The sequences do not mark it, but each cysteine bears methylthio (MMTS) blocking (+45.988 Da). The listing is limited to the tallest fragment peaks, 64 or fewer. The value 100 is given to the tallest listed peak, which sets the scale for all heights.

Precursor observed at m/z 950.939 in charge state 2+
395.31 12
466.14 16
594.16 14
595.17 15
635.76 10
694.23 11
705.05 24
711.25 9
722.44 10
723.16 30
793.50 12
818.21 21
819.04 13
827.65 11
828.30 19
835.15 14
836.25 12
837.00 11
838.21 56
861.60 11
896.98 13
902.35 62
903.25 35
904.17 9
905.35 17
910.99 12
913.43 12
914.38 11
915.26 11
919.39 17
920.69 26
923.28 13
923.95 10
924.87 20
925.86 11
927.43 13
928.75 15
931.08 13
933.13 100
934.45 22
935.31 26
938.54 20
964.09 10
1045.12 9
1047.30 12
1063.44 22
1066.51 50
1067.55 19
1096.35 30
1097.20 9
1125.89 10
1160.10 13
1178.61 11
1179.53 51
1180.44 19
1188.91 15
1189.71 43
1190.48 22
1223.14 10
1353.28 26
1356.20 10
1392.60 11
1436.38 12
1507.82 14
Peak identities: 395.31 [y(3) +GYR]; 466.14 [y(4) +A]; 594.16 [y(6) +GA]; 723.16 [y(7) +E]; 838.21 [y(8) +D]; 1066.51 [y(10) +DL]; 1179.53 [y(11) +L]; 1392.60 [y(13) +NV]; 1507.82 [y(14) +D]; 722.44 [b(6)]; 835.15 [b(7) +L]; 1063.44 [b(9) +DL]; 1178.61 [b(10) +D]; 818.21 [b(7)-NH3]; 595.17 [a(5)]; 694.23 [a(6)]; 819.04 [b(7)-NH3 M+1]; 1067.55 [y(10) M+1]; 1180.44 [y(11) M+1]
Top hit: FVM[Oxidation]DNVLDLDEGAAGYR, 99%
Modifications: oxidation on M3 | Molecular formula: C82H125N21O29S | Theoretical neutral mass: 1899.8673 Da | Backbone bonds with an ion: 9 of 16 | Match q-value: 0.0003 | Species: Caenorhabditis elegans | Neutral mass: 1899.863 Da | Stretches of unproven order: F1-M3, N5-V6, D8-L9, G12-A13, G15-R17

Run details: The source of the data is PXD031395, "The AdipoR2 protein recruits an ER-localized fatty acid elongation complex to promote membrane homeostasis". Organisms in this study: Caenorhabditis elegans and Homo sapiens. Protein digestion was performed with trypsin. Ions fragmented via CID. Low-resolution MS/MS; allow 0.5 m/z on fragment masses.